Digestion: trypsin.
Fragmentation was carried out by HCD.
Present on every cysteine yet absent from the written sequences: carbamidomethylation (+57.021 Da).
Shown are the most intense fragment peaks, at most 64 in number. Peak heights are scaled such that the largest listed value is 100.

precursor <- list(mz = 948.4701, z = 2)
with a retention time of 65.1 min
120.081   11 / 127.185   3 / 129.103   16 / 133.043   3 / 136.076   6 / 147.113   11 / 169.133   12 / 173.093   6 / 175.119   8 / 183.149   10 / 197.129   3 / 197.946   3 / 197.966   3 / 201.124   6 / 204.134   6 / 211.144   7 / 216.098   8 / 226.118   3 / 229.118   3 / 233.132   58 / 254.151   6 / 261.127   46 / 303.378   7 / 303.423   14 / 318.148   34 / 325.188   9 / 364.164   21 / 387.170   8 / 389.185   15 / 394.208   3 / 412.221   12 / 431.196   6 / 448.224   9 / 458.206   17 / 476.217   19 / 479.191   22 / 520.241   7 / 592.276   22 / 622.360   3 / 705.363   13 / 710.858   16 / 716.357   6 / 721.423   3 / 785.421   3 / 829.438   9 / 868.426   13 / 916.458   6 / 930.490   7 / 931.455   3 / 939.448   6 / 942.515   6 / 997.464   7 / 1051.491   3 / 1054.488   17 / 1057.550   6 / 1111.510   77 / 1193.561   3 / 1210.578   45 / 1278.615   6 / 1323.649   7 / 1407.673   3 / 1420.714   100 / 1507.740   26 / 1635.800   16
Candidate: M[Oxidation]IGASPIVGGEYIIDCGK 0.99
Modified residues: oxidation on M1
Calculated monoisotopic mass: 1894.9169 Da
Precursor error: +4.6 ppm
Bond coverage: 16 of 17
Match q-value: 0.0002
Precursor neutral mass: 1894.926 Da
Matched peaks:
147.113: y_1+
204.134: y_2+
364.164: y_3+
479.191: y_4+
592.276: y_5+
705.363: y_6+
868.426: y_7+
997.464: y_8+
1054.488: y_9+
1111.510: y_10+
1210.578: y_11+
1323.649: y_12+
1420.714: y_13+
710.858: y_13++
1507.740: y_14+
1635.800: y_16+
261.127: b_2+
318.148: b_3+
389.185: b_4+
476.217: b_5+
785.421: b_8+
129.103: y_1-H2O+
1193.561: y_11-NH3+
197.129: b_2-CH4SO+
254.151: b_3-CH4SO+
325.188: b_4-CH4SO+
412.221: b_5-CH4SO+
458.206: b_5-H2O+
622.360: b_7-CH4SO+
721.423: b_8-CH4SO+
233.132: a_2+
448.224: a_5+
183.149: int. PI-CO
201.124: int. ID-CO
211.144: int. PI
216.098: int. GAS
229.118: int. ID
133.043: C(cam) immonium
136.076: Y immonium